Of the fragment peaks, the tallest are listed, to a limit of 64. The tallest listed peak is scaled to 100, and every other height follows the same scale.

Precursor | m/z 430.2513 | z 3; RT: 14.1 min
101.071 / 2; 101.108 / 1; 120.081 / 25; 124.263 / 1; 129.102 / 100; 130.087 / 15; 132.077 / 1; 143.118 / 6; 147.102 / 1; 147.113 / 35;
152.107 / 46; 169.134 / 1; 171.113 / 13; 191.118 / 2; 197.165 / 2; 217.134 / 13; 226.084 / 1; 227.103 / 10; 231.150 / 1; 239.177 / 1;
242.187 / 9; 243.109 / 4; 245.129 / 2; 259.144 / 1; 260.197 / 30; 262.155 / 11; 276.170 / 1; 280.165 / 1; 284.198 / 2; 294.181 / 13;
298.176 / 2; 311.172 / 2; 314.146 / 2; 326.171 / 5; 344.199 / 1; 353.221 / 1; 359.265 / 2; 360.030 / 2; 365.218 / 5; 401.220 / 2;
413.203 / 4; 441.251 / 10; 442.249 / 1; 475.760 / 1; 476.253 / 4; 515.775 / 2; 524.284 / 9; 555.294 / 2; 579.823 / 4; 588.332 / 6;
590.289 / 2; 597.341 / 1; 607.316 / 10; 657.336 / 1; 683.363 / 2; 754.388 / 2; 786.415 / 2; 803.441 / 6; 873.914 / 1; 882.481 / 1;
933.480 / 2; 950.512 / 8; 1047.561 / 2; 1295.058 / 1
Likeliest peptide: IKPFK[Crotonyl]NQAFK (almost certain, 99%)
Modifications: crotonylation on K5
Monoisotopic mass: 1287.7339 Da
Taxon: Escherichia coli
Neutral mass: 1287.732 Da
Residues the ladder does not order: N6-Q7
Fragment annotation: 147.113 y1, 294.181 y2, 365.218 y3, 607.316 y5, 803.441 y6, 950.512 y7, 475.760 y7++, 1047.561 y8, 524.284 y8++, 588.332 y9++, 242.187 b2, 129.102 y1-H2O, 130.087 y1-NH3, 276.170 y2-H2O, 476.253 y4-NH3, 590.289 y5-NH3, 786.415 y6-NH3, 933.480 y7-NH3, 515.775 y8-NH3++, 579.823 y9-NH3++, 314.146 int NQA, 441.251 int PFK[Crotonyl], 555.294 int PFK[Crotonyl]N, 754.388 int PFK[Crotonyl]NQA, 101.071 Q immonium, 101.108 K immonium, 120.081 F immonium

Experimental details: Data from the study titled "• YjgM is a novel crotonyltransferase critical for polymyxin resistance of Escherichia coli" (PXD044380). Sample: Escherichia coli. Conditions of this sample: material: whole-cell protein; genotype: wild type; extract: crotonyl-lysine peptide enrichment. Protease: trypsin. Spectra were acquired by HCD fragmentation; the instrument was Q Exactive.